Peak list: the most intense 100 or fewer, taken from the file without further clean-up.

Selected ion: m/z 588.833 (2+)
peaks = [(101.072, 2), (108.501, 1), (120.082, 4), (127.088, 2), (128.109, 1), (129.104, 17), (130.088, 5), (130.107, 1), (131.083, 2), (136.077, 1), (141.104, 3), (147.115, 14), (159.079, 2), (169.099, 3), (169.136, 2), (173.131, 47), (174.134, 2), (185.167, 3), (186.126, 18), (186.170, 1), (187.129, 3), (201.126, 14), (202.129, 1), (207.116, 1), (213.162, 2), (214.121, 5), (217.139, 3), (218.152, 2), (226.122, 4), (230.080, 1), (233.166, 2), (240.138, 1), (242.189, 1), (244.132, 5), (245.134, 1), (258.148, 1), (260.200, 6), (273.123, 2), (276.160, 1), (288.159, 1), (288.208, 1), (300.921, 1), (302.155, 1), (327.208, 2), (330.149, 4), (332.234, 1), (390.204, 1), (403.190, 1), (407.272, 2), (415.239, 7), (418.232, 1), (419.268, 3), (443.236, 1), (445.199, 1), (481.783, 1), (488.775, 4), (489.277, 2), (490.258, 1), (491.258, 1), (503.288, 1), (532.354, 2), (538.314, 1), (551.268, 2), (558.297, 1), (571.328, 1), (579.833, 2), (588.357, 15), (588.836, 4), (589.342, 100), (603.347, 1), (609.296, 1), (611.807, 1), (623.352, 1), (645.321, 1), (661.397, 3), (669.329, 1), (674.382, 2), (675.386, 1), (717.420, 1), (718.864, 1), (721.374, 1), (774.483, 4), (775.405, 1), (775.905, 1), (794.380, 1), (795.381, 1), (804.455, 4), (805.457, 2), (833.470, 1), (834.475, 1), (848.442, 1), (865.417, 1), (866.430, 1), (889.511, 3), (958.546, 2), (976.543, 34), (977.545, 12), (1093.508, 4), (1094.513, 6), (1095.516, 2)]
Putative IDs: {"TVSDLELSGKK": 0.99}
Modified residues: none | Formula: C50H89N13O19 | Intensity explained: 46%
Annotated peaks:
147.12: y1
332.23: y3
419.27: y4
532.35: y5
661.40: y6
774.48: y7
889.51: y8
976.54: y9
488.78: y9++
538.31: y10++
201.13: b2
288.16: b3
403.19: b4
645.32: b6
129.10: y1-H2O
130.09: y1-NH3
958.55: y9-H2O
173.13: a2
579.83: parent-H2O++
588.84: parent++
186.13: internal GK
240.14: internal LSG-H2O
258.15: internal LSG
445.20: internal SDLE
130.11: y1-H2O isotope
174.13: a2 isotope
187.13: internal GK isotope
202.13: b2 isotope
489.28: y9++ isotope
977.55: y9 isotope

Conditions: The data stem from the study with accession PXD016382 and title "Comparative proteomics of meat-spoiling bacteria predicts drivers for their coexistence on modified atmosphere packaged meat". Sample details: material: bacterial cells; medium: meat simulation medium; time: exponential growth phase. Protease: trypsin. Note that the data were acquired on Q Exactive HF-X with HCD fragmentation.